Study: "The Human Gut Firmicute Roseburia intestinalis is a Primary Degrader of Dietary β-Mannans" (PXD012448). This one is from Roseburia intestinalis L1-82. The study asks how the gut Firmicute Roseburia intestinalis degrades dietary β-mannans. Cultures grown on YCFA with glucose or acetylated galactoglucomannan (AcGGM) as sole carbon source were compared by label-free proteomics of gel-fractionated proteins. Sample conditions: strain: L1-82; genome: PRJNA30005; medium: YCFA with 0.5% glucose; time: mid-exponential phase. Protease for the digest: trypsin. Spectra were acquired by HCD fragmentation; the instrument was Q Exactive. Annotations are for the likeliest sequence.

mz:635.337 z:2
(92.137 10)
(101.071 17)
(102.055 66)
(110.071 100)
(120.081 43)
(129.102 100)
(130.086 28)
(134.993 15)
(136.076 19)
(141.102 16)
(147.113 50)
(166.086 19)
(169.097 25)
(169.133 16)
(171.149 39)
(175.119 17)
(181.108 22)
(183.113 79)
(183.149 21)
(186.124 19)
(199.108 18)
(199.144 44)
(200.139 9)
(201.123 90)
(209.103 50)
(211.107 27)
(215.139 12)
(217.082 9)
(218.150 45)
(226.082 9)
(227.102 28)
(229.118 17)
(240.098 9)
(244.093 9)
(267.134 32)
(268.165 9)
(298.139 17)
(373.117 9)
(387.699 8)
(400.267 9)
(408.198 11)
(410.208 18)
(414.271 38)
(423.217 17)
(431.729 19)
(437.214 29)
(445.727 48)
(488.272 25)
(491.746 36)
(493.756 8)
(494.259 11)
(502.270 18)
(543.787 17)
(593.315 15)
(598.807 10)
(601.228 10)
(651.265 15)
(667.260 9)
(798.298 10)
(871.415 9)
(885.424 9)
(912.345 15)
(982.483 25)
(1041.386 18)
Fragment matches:
mz,ion
110.071,immonium H
102.055,immonium E
209.103,b2
445.727,b8++
120.081,immonium F
267.134,y2
437.214,b8-NH3++
181.108,a2
166.086,y1
502.270,b9++
410.208,b7++
543.787,b10-H2O++
298.139,PEA internal
101.071,immonium Q
593.315,b5
408.198,b4
493.756,b9-NH3++
ID: HAAQK[+57.0215]PEALTF (very likely)
Elemental formula: C57H88N16O17
Explained intensity: 33%
Cleavages seen: 7 of 10
Precursor neutral mass: 1268.659 Da
Stretches of unproven order: H1-A2, A3-Q4, P6-E7